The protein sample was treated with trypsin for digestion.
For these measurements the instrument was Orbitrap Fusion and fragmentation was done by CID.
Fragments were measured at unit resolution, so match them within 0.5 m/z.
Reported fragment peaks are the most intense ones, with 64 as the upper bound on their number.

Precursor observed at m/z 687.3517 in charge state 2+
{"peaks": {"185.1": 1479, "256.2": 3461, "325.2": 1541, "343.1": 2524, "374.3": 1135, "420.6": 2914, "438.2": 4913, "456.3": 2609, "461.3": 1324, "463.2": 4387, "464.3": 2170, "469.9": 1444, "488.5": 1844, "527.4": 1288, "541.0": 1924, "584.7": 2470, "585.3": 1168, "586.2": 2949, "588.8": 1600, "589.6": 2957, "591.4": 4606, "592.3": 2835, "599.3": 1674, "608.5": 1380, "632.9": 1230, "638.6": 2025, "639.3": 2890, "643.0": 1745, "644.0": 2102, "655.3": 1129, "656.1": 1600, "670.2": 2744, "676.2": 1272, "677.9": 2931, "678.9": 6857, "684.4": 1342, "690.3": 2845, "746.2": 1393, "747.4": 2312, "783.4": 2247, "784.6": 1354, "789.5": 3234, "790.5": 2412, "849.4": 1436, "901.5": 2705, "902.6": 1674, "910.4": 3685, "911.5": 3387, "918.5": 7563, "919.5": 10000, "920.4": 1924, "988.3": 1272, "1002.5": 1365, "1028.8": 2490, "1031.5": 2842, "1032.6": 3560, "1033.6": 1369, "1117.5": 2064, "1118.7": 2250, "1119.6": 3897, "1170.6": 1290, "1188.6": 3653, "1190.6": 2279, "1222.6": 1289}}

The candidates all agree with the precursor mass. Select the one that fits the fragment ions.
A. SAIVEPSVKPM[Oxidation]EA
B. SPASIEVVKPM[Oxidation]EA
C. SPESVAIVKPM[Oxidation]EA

B, sequence SPASIEVVKPM[Oxidation]EA. For the b and y ions, the match counts are 11 for A, 17 for B and 11 for C.

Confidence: 99%
Peak assignments:
918.5,y_8
438.2,b_5-H2O
591.4,y_5
463.2,y_4
256.2,b_3
789.5,y_7
690.3,y_6
1031.5,y_9
901.5,y_8-NH3
456.3,b_5
343.1,b_4
1118.7,y_10
783.4,b_8
644.0,y_12^2
643.0,b_12^2
902.6,y_8-NH3 13C
325.2,b_4-H2O
185.1,b_2
784.6,b_8 13C
684.4,b_7
585.3,b_6